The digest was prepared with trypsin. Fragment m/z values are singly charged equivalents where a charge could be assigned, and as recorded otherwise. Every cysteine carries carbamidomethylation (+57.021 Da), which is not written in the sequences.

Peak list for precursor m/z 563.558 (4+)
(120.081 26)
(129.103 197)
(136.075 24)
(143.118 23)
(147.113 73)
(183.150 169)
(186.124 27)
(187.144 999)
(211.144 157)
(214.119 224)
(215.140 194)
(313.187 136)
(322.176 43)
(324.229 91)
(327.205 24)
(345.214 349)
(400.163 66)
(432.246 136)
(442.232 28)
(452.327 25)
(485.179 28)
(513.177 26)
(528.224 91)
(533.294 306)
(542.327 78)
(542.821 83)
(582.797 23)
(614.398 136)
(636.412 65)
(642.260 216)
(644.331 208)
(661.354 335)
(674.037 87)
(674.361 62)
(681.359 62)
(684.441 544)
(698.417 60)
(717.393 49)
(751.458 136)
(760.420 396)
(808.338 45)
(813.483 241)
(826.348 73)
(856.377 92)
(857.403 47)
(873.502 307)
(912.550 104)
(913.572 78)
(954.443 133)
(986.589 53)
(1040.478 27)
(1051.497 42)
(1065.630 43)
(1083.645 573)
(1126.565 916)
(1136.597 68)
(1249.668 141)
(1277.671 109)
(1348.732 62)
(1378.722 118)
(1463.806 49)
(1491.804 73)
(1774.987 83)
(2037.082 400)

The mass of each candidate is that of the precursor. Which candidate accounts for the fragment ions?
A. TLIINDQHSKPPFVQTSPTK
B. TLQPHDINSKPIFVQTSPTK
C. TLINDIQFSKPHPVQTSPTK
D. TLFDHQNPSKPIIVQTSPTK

Chosen: D (TLFDHQNPSKPIIVQTSPTK).

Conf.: 99%
Peaks accounted for:
mz,ion
147.113,y1
345.214,y3
432.246,y4
533.294,y5
661.354,y6
760.420,y7
873.502,y8
986.589,y9
1083.645,y10
542.327,y10^2
698.417,y13^2
1774.987,y16
2037.082,y18
717.393,y19^3
215.140,b2
1040.478,b9
1378.722,b12
1491.804,b13
129.103,y1-18
327.205,y3-18
644.331,y6-17
322.176,y6-18^2
1065.630,y10-18
187.144,a2
1463.806,a13
183.150,internal PI-28
211.144,internal PI
313.187,internal PSK
324.229,internal PII
400.163,internal FDH
452.327,internal KPII
528.224,internal FDHQ
636.412,internal PSKPII
120.081,imm(F)